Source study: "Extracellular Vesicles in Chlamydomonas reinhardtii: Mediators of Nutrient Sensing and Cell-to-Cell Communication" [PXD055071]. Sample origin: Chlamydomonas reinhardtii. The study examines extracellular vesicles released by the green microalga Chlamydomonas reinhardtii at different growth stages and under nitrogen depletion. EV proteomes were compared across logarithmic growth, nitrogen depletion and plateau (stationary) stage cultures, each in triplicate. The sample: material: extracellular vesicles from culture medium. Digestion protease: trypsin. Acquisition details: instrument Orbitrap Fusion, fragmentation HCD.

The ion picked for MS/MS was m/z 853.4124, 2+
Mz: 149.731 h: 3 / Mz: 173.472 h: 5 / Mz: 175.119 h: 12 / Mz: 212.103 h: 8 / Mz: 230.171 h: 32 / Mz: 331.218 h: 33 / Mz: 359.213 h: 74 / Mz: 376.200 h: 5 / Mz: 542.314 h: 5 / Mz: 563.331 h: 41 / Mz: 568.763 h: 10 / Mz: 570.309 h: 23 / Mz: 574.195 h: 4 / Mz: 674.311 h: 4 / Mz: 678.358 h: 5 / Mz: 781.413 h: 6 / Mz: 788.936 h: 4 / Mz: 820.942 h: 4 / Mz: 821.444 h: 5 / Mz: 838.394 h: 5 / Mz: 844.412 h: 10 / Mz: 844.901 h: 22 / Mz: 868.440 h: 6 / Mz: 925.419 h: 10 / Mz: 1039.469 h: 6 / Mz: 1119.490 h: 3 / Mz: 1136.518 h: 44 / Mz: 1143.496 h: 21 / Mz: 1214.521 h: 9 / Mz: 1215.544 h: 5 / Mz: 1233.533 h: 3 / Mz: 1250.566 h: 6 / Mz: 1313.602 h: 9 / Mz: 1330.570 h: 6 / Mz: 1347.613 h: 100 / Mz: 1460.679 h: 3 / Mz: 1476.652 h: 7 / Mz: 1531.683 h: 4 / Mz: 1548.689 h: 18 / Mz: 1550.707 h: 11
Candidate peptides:
1. [+229.1629]-EPNPNSC[+57.0215]DAVFAR, 0.99
PTMs: a TMT 6/10/11-plex tag on the N-terminus and carbamidomethylation on C7 | Theoretical neutral mass: 1704.8093 Da | Error: +0.6 ppm | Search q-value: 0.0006
What each peak is: 175.119 y1, 563.331 y5, 678.358 y6, 838.394 y7, 925.419 y8, 1039.469 y9, 1136.518 y10, 568.763 y10++, 1250.566 y11, 1347.613 y12, 674.311 y12++, 359.213 b1, 570.309 b3, 781.413 b5, 868.440 b6, 1143.496 b8, 1313.602 b10, 1460.679 b11, 376.200 y3-NH3, 1119.490 y10-NH3, 1233.533 y11-NH3, 331.218 a1, 542.314 a3, 844.412 precursor-H2O++, 844.901 precursor-NH3++, 212.103 internal-PN, 574.195 internal-PNSC[+57.0215]D, 230.171 tag ion